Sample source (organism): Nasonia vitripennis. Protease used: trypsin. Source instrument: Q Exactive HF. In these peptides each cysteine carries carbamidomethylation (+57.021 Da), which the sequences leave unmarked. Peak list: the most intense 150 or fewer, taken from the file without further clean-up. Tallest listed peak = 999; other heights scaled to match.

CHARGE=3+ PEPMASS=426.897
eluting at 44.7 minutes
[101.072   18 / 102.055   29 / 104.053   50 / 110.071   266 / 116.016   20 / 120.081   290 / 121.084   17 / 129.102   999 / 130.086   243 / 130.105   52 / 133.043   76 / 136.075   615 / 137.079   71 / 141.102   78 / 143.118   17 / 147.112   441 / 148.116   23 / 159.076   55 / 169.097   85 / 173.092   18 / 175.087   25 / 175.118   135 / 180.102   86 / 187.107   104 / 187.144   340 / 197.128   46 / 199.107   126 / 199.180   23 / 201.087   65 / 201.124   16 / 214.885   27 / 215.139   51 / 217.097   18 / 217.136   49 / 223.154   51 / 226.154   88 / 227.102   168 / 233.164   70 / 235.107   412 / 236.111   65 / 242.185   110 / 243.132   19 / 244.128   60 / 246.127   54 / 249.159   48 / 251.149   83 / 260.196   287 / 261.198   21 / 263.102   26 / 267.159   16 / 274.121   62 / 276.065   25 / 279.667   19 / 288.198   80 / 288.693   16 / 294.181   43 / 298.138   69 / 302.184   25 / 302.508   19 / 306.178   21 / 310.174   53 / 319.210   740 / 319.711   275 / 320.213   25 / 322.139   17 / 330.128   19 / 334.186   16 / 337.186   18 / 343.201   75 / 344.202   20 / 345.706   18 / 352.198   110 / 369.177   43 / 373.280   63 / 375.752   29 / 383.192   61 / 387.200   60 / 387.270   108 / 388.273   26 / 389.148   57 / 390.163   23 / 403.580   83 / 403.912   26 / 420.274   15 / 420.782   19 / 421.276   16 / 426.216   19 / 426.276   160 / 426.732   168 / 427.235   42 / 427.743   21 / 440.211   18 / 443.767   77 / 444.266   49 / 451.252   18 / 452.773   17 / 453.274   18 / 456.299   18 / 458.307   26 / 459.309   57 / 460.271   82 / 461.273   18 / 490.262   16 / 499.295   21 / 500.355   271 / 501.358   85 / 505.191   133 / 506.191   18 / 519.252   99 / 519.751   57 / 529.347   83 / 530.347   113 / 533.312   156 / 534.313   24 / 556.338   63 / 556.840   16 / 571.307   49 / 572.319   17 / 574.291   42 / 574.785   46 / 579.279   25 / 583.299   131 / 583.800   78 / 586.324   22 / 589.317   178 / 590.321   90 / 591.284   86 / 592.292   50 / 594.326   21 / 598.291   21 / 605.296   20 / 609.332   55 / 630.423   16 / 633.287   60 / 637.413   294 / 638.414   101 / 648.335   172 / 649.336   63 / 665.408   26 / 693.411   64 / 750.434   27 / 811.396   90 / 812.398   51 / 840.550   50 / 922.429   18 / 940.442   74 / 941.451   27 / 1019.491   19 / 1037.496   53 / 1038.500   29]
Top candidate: LKPEYDCLLK
Confidence: confident, 99%
PTMs: only the fixed ones | Elemental formula: C58H95N13O17S | Intensity explained: 38% | Backbone bonds with an ion: 9 of 9 | Species: Nasonia vitripennis | Order taken from the database: none
Peak annotations:
* 147.11 = y1
* 260.20 = y2
* 373.28 = y3
* 187.14 = y3²⁺
* 533.31 = y4
* 267.16 = y4²⁺
* 648.34 = y5
* 811.40 = y6
* 940.44 = y7
* 1037.50 = y8
* 519.25 = y8²⁺
* 583.30 = y9²⁺
* 242.19 = b2
* 1019.49 = b8
* 129.10 = y1-H2O
* 130.09 = y1-NH3
* 922.43 = y7-H2O
* 574.29 = y9-H2O²⁺
* 574.79 = y9-NH3²⁺
* 451.25 = b4-NH3
* 389.15 = DCL internal
* 390.16 = PEY internal
* 505.19 = PEYD internal
* 102.06 = immonium E
* 133.04 = immonium C(cam)
* 136.08 = immonium Y
* 130.11 = y1-H2O+i
* 137.08 = immonium Y+i
* 148.12 = y1+i
* 261.20 = y2+i
* 506.19 = PEYD internal+i
* 519.75 = y8²⁺+i
* 534.31 = y4+i
* 583.80 = y9²⁺+i
* 649.34 = y5+i
* 812.40 = y6+i
* 941.45 = y7+i
* 1038.50 = y8+i